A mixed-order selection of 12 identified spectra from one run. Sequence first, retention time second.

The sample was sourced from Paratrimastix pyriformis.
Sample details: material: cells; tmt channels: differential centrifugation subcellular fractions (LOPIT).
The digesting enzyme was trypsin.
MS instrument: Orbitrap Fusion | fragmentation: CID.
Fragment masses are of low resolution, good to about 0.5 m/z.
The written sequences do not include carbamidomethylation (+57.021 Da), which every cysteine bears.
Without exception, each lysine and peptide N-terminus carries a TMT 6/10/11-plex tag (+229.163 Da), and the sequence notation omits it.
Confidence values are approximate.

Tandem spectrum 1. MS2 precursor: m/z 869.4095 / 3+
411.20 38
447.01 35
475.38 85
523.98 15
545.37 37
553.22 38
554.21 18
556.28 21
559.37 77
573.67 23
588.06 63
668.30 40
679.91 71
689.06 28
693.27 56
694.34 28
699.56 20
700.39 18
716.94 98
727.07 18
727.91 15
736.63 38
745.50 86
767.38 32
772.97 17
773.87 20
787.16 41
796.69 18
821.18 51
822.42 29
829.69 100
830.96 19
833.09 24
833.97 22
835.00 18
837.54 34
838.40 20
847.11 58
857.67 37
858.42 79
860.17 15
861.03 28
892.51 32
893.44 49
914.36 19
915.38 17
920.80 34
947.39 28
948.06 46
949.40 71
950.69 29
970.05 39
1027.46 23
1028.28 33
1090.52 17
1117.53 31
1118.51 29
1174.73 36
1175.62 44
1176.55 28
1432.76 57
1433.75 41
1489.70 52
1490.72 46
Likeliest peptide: YYHQAGPAGPCGGFFVDNTYR
Probability: 99%
Annotated peaks:
411.20,b4²⁺
447.01,b5²⁺
475.38,b6²⁺
523.98,b7²⁺
553.22,y4
554.21,y4 M+1
556.28,b2
559.37,b8²⁺
588.06,b9²⁺ or y10²⁺
668.30,y5
693.27,b3
694.34,b3 M+1
716.94,y12²⁺
745.50,y13²⁺
767.38,y6
829.69,y15²⁺
847.11,b14²⁺
857.67,y16²⁺
892.51,b5
893.44,y17²⁺
914.36,y7
920.80,b15²⁺
949.40,b6
970.05,b16²⁺
1027.46,b17²⁺
1117.53,b8
1174.73,b9
1175.62,y10
1176.55,y10 M+1
1432.76,y12
1433.75,y12 M+1
1489.70,y13
1490.72,y13 M+1
RT: 94.3 min

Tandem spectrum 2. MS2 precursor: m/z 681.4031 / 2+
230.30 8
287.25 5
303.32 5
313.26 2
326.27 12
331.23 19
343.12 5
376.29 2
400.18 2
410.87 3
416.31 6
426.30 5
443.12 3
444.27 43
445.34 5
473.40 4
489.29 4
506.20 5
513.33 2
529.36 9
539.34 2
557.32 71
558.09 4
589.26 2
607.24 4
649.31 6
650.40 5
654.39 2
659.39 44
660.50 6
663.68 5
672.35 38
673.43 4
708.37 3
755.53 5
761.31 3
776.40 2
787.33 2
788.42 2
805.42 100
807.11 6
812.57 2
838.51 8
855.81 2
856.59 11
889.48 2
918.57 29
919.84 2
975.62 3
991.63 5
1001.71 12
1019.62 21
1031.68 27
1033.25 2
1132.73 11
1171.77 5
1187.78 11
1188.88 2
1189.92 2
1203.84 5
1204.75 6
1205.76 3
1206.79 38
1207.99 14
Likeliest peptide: TLLPTTYPAR
Probability: 99%
Annotated peaks:
303.32,a1
326.27,y3-NH3
331.23,b1
343.12,y3
416.31,a2
426.30,b2-H2O
444.27,b2
445.34,b2 M+1
489.29,y4-NH3
506.20,y4
529.36,a3
557.32,b3
654.39,b4
672.35,prec-H2O²⁺
708.37,y6
755.53,b5
805.42,y7
838.51,b6-H2O
856.59,b6
918.57,y8
991.63,a7
1001.71,b7-H2O
1019.62,b7
1031.68,y9
1187.78,b9
1188.88,b9 M+1
RT: 92.3 min

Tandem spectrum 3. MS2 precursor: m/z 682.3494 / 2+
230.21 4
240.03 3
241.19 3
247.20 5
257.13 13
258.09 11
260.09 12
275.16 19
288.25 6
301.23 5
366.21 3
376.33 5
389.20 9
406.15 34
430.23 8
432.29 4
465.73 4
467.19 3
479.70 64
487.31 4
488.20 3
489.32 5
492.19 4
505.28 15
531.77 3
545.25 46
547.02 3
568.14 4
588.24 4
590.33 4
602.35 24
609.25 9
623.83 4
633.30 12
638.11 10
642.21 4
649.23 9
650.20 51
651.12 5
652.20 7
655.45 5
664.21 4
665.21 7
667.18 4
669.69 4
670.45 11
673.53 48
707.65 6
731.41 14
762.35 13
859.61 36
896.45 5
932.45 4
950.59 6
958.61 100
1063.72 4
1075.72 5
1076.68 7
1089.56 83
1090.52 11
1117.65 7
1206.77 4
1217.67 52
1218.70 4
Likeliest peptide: AMGIEQVMQQ
Probability: 99%
Annotated peaks:
257.13,y2-H2O
275.16,y2
301.23,b1
389.20,y3-NH3
406.15,y3
432.29,b2
487.31,y4-H2O
489.32,b3
505.28,y4
602.35,b4
633.30,y5
673.53,prec-H2O²⁺
731.41,b5
762.35,y6
859.61,b6
932.45,y8
958.61,b7
1089.56,b8
1090.52,b8 M+1
1217.67,b9
1218.70,b9 M+1
RT: 114.1 min

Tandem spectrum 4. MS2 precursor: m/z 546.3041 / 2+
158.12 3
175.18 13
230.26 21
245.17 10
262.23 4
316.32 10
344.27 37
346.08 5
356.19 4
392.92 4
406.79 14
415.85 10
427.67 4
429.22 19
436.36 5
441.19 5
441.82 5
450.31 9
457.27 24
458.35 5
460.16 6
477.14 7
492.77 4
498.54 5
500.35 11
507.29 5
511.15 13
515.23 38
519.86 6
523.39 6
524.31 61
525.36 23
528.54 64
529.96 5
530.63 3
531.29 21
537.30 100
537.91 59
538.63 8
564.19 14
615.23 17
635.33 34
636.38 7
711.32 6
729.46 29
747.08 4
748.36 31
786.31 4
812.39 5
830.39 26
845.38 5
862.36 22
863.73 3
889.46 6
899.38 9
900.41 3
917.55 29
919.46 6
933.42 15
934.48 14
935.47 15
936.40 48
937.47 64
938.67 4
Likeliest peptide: NLASNTSR
Probability: 99%
Annotated peaks:
158.12,y1-NH3
175.18,y1
230.26,y4-H2O²⁺
245.17,y2-NH3
262.23,y2
316.32,a1
344.27,b1
346.08,y3-NH3
429.22,a2
457.27,b2
458.35,b2 M+1
460.16,y4-NH3
477.14,y4
500.35,a3
511.15,b3-NH3
528.54,b3
537.30,prec-H2O²⁺
564.19,y5
615.23,b4
635.33,y6
636.38,y6 M+1
711.32,b5-H2O
729.46,b5
748.36,y7
812.39,b6-H2O
830.39,b6
889.46,a7
899.38,b7-H2O
917.55,b7
RT: 35.7 min

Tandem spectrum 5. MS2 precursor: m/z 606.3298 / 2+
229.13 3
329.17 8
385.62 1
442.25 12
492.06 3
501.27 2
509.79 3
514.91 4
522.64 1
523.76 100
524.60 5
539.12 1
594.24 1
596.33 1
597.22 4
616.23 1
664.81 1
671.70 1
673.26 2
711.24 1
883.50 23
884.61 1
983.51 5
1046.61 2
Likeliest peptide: AVTDGPLYF
Probability: 99%
Annotated peaks:
329.17,y2
442.25,y3
597.22,prec-H2O²⁺
673.26,b5
883.50,b7
884.61,b7 M+1
1046.61,b8
RT: 136.5 min

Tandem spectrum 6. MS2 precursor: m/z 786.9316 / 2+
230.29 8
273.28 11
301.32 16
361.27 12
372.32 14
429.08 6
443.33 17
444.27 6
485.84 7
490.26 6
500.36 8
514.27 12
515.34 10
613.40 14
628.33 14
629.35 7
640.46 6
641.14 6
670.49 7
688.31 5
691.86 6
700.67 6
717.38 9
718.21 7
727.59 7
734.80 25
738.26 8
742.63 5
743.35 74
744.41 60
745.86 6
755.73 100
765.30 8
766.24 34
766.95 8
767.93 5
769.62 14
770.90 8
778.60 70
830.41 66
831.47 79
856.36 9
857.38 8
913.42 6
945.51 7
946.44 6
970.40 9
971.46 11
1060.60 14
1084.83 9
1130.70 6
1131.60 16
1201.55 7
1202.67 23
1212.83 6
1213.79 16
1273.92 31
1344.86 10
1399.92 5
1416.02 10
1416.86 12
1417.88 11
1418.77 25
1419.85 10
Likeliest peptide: AAAANDLGGIEVSR
Probability: 99%
Annotated peaks:
273.28,a1
301.32,b1
361.27,y3
372.32,b2
443.33,b3
444.27,b3 M+1
490.26,y4
514.27,b4
628.33,b5
629.35,b5 M+1
717.38,y7
743.35,b6
830.41,y8
856.36,b7
913.42,b8
945.51,y9
970.40,b9
1130.70,y11
1201.55,y12
1212.83,b11
RT: 82.2 min

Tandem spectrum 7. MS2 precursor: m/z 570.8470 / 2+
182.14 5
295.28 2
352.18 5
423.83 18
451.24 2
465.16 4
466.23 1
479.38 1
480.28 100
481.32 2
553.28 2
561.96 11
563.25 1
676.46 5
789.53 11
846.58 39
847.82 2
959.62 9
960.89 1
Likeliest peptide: YLGLLGLY
Probability: 99%
Annotated peaks:
182.14,y1
295.28,y2
352.18,y3
465.16,y4
466.23,y4 M+1
561.96,prec-H2O²⁺
676.46,b4
789.53,b5
846.58,b6
959.62,b7
RT: 173.2 min

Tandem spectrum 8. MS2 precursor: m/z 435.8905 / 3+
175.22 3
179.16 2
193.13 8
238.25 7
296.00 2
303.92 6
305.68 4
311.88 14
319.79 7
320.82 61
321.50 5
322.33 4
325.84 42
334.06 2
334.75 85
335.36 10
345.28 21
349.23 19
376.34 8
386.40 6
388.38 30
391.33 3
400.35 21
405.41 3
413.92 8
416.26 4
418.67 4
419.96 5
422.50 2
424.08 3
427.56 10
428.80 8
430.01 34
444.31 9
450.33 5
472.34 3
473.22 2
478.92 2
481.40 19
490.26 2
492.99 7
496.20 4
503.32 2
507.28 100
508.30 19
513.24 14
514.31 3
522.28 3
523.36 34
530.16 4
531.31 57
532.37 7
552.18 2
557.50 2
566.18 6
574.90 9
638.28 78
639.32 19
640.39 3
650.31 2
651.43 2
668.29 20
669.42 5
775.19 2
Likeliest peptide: DVSHMGQFR
Probability: 99%
Annotated peaks:
175.22,y1
319.79,y5²⁺
325.84,b4-H2O²⁺
334.75,b4²⁺
345.28,b1
388.38,y6²⁺
400.35,b5²⁺
416.26,a2
430.01,prec-H2O³⁺
444.31,b2
450.33,y3
481.40,y8²⁺
507.28,y4
508.30,y4 M+1
513.24,b3-H2O
514.31,b3-H2O M+1
531.31,b3
532.37,b3 M+1
638.28,y5
639.32,y5 M+1
650.31,b4-H2O
668.29,b4
669.42,b4 M+1
RT: 56.6 min

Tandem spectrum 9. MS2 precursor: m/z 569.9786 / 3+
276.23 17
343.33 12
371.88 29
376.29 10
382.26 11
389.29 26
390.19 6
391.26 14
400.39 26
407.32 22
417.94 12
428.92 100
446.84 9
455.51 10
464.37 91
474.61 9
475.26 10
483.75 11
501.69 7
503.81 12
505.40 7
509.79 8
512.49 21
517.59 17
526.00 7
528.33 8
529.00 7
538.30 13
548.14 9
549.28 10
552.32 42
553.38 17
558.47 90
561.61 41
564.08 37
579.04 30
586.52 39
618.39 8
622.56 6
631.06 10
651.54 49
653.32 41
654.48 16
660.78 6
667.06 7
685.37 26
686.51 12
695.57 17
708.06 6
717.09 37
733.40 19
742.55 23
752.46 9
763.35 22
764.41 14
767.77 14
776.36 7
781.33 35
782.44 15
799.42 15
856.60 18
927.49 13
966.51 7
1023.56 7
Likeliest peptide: ELNVGGGAQTYITR
Probability: 99%
Annotated peaks:
276.23,y2
389.29,y3
390.19,y3 M+1
428.92,b7²⁺
455.51,y8²⁺ or b8-H2O²⁺
464.37,b8²⁺
483.75,y9²⁺
512.49,y10²⁺
528.33,b9²⁺
552.32,y4
553.38,y4 M+1
558.47,a3
561.61,y11²⁺
564.08,prec-H2O³⁺
579.04,b10²⁺
586.52,b3
651.54,b11-H2O²⁺
653.32,y5
654.48,y5 M+1
685.37,b4
686.51,b4 M+1
708.06,b12-H2O²⁺
717.09,b12²⁺
742.55,b5
763.35,y6-H2O
767.77,b13²⁺
781.33,y6
782.44,y6 M+1
799.42,b6
856.60,b7
927.49,b8
966.51,y9
1023.56,y10
RT: 88.3 min

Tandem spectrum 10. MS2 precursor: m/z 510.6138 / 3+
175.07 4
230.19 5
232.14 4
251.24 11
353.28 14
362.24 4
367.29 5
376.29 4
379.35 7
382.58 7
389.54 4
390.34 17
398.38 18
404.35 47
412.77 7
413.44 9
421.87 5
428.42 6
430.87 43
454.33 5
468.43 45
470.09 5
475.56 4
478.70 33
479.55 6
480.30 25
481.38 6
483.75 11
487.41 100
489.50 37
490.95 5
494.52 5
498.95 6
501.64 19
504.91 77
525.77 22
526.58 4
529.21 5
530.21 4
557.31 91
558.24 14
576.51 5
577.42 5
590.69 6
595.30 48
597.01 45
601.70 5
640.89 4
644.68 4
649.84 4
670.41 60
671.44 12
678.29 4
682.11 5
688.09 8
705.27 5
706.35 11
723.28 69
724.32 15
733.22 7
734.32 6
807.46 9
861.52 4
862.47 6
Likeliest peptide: VVELHQDTFGR
Probability: 99%
Annotated peaks:
175.07,y1
232.14,y2
353.28,y6-H2O²⁺
404.35,b5²⁺
428.42,b2
430.87,y7²⁺
468.43,b6²⁺
480.30,y4
481.38,y4 M+1
487.41,y8²⁺
504.91,prec-H2O³⁺
525.77,b7²⁺
557.31,b3
558.24,b3 M+1
595.30,y5
649.84,b9²⁺
670.41,b4
671.44,b4 M+1
678.29,b10²⁺
705.27,y6-H2O
723.28,y6
724.32,y6 M+1
807.46,b5
RT: 73.4 min

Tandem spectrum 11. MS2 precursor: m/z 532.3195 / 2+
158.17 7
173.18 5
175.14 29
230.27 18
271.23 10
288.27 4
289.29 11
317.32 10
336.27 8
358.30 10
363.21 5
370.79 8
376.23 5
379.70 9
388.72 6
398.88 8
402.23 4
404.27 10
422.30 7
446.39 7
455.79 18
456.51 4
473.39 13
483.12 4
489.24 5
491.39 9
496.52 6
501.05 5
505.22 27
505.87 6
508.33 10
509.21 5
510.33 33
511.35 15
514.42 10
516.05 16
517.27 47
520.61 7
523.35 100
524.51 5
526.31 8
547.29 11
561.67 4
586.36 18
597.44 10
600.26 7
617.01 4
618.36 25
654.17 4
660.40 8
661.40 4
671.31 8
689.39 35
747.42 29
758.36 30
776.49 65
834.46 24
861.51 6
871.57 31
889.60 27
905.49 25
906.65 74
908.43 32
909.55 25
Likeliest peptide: SSLTASLR
Probability: 99%
Annotated peaks:
158.17,y1-NH3
175.14,y1
271.23,y2-NH3
288.27,y2
289.29,a1
317.32,b1
358.30,y3-NH3
376.23,a2
404.27,b2
446.39,y4
489.24,a3
517.27,b3
523.35,prec-H2O²⁺
547.29,y5
600.26,b4-H2O
618.36,b4
660.40,y6
671.31,b5-H2O
689.39,b5
747.42,y7
758.36,b6-H2O
776.49,b6
861.51,a7
871.57,b7-H2O
889.60,b7
RT: 62.9 min

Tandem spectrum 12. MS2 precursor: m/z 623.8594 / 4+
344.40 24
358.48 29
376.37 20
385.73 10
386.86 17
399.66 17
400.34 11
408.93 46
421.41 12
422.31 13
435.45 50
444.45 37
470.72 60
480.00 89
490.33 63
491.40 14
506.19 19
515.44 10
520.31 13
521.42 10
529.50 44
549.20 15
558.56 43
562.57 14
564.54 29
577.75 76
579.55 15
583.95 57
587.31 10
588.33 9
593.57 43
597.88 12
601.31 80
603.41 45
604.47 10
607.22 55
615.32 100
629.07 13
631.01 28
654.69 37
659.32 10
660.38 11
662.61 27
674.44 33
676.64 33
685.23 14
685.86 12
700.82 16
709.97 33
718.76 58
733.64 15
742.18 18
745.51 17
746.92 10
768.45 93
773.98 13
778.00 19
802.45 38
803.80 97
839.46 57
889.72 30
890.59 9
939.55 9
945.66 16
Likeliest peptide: AYGGHTAAVQALLAHGAALNK
Probability: 99%
Annotated peaks:
376.37,y1
408.93,b6²⁺
444.45,b7²⁺
480.00,b8²⁺
490.33,y2
491.40,y2 M+1
529.50,b9²⁺
562.57,y9²⁺
593.57,b10²⁺ or y16³⁺
603.41,y3
604.47,y3 M+1
607.22,b17³⁺
629.07,b11²⁺
654.69,y11²⁺
674.44,y4
718.76,y12²⁺
742.18,b13²⁺
745.51,y5
768.45,y13²⁺ or b14-H2O²⁺
802.45,y6
803.80,y14²⁺
839.46,y15²⁺
889.72,y16²⁺
939.55,y7
945.66,b18²⁺
RT: 95.6 min